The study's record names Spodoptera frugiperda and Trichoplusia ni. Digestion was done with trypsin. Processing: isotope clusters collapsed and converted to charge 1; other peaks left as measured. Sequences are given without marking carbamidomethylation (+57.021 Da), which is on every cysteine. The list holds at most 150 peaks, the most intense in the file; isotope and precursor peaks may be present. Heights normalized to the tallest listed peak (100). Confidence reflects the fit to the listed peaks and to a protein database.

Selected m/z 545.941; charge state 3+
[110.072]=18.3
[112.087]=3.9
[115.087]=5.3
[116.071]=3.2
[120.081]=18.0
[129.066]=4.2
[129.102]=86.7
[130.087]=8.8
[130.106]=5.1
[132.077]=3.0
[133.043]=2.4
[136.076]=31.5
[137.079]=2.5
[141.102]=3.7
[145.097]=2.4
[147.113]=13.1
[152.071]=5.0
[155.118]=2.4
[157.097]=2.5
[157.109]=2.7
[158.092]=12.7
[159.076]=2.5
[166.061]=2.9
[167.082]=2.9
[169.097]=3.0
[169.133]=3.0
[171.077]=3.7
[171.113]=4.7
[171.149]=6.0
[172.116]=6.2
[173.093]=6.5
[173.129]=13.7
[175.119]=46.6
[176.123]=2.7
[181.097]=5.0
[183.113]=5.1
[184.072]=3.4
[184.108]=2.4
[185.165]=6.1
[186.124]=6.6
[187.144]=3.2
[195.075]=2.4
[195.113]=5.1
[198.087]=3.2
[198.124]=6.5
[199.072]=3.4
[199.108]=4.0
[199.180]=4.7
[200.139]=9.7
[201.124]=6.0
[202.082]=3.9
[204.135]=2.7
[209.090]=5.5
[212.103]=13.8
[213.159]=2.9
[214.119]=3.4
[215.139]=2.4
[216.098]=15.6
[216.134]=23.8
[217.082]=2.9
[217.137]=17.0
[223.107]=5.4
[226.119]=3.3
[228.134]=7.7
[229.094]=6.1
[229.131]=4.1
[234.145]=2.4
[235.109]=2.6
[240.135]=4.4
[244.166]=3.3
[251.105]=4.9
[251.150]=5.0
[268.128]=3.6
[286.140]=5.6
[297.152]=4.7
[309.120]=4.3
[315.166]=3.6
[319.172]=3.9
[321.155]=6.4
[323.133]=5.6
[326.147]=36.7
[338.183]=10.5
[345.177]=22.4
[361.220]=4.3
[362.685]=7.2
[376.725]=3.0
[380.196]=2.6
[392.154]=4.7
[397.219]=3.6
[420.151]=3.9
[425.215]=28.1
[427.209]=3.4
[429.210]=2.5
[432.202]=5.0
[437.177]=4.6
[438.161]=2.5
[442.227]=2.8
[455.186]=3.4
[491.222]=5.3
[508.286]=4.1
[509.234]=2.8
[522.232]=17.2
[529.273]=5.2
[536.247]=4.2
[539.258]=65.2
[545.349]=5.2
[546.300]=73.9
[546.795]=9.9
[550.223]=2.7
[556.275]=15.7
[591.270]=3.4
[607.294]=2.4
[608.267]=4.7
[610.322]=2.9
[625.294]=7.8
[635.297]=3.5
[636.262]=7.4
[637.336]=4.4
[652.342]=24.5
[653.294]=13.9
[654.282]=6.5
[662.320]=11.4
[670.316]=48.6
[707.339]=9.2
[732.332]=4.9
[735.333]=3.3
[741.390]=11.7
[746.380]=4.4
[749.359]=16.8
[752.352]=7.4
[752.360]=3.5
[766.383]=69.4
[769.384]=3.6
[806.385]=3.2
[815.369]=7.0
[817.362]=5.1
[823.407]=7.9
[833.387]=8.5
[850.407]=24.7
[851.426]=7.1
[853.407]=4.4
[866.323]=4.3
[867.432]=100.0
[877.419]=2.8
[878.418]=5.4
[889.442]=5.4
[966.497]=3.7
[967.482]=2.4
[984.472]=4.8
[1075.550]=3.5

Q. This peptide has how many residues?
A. 14 residues.

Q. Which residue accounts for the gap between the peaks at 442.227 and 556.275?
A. gap=114.048; residue=asparagine (N); residue mass=114.043

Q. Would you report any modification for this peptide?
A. No, there is none to report.

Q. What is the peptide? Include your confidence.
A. SKEPNNVTNLNSYR (very high, 99%)

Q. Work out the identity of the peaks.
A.
mz,ion
112.087,Imm-R-17
136.076,Imm-Y
137.079,Imm-Y+i
157.109,y_1-18
158.092,y_1-17
173.093,b_3^2
173.129,VT-28 internal
175.119,y_1
176.123,y_1+i
183.113,VT-18 internal
184.072,NS-18 internal
184.108,PN-28 internal
186.124,NV-28 internal
198.087,TN-18 internal
198.124,b_2-18
199.108,b_2-17
200.139,NL-28 internal
201.124,VT internal
202.082,NS internal
212.103,PN internal
214.119,NV internal
216.098,TN internal
216.134,b_2
223.107,SY-28 internal
228.134,NL internal
229.094,NN internal
251.105,SY internal
315.166,NVT internal
321.155,y_2-17
326.147,PNN internal
338.183,y_2
345.177,b_3
425.215,y_3
427.209,b_8-17^2
429.210,NNVT internal
442.227,b_4
455.186,EPNN internal
522.232,y_4-17
539.258,y_4
556.275,b_5
652.342,y_5
653.294,b_6-17
670.316,b_6
741.390,a_7
749.359,y_6-17
752.360,b_7-17
766.383,y_6
769.384,b_7
850.407,y_7-17
853.407,b_8-17
867.432,y_7
966.497,y_8
984.472,b_9

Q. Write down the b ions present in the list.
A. b2, b3, b4, b5, b6, b7 and b9.